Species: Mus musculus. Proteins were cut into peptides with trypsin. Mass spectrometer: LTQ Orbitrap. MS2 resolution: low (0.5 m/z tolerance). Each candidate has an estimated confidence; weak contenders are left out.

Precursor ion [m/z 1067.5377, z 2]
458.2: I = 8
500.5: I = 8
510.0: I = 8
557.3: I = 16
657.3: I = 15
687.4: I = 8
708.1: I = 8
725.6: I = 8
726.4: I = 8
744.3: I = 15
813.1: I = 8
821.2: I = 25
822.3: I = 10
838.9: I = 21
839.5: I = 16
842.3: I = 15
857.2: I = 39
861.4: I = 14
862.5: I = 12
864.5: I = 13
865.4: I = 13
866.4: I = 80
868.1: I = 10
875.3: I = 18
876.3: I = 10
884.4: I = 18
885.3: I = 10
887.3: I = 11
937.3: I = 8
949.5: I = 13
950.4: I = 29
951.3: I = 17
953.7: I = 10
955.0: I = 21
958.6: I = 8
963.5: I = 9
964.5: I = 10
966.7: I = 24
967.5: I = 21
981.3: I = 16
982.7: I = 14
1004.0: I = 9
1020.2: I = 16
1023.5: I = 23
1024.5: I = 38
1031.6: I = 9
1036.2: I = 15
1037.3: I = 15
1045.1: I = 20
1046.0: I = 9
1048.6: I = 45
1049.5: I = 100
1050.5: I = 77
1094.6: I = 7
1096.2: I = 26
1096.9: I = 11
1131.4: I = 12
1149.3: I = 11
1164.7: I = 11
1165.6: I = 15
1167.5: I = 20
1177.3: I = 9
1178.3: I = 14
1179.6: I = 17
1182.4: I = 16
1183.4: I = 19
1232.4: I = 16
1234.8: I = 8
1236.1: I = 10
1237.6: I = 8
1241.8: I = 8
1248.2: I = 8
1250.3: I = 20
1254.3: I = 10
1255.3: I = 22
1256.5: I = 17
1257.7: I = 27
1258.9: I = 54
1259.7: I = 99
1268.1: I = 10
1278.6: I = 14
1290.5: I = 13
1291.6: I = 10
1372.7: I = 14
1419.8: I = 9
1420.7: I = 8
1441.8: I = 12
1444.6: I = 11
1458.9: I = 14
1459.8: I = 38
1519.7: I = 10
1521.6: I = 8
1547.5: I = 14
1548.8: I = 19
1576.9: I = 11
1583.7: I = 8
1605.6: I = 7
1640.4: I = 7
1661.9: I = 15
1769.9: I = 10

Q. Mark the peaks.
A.
y11 1259.7
y8 866.4
b8-H2O 857.2
y13 1459.8
y9 967.5
b10 1167.5
b8 875.3
b6-H2O 657.3
b7-H2O 744.3
y12 1372.7
b8 M+1 876.3
b14 1583.7

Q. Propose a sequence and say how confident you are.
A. MTLDTLSIYETPSMGLLDK[+6.0201]
Estimated probability: 99%

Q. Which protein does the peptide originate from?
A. Eukaryotic translation initiation factor 3 subunit B (Eif3b, Q8JZQ9), residues 430 to 448.

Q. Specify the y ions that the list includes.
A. y8, y9, y11, y12 and y13.